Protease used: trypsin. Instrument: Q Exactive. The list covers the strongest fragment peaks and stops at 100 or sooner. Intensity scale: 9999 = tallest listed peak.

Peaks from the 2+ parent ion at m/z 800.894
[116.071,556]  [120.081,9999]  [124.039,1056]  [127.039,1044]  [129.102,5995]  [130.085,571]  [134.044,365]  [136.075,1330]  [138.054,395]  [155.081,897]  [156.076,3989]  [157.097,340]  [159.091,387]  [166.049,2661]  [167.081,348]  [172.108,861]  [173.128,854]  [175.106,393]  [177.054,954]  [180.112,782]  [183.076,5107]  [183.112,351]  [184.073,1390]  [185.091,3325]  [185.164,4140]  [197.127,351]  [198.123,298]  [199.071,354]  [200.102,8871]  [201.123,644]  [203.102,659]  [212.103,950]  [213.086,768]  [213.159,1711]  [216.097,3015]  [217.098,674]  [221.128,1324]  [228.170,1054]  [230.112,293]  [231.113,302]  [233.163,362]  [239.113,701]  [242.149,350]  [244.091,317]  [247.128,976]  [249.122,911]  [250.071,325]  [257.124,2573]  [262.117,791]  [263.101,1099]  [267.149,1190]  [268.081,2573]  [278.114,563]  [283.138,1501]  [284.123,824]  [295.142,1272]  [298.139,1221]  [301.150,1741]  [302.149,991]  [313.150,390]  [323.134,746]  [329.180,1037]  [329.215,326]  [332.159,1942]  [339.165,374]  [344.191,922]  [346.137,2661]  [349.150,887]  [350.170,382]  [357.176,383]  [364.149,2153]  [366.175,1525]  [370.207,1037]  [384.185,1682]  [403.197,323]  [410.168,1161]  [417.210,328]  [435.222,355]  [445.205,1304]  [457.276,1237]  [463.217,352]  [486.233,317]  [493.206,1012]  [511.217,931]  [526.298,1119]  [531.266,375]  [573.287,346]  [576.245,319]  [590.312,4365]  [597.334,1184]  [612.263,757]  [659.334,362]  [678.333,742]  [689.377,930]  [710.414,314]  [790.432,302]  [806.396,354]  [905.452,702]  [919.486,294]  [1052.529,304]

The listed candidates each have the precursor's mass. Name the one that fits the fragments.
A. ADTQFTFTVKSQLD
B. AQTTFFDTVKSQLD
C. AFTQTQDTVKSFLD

Option B.

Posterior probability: 99%
Peak assignments: 134.044 y1 | 247.128 y2 | 590.312 y5 | 689.377 y6 | 790.432 y7 | 905.452 y8 | 1052.529 y9 | 200.102 b2 | 301.150 b3 | 357.176 y3-H2O | 573.287 y5-NH3 | 183.076 b2-NH3 | 283.138 b3-H2O | 284.123 b3-NH3 | 384.185 b4-H2O | 678.333 b6-H2O | 172.108 a2 | 329.180 int SQL | 329.215 int TVK | 332.159 int TTF-H2O | 344.191 int KSQ | 346.137 int FDT-H2O | 350.170 int TTF | 364.149 int FDT | 410.168 int FFD | 457.276 int KSQL | 463.217 int FDTV | 511.217 int TFFD | 120.081 Imm-F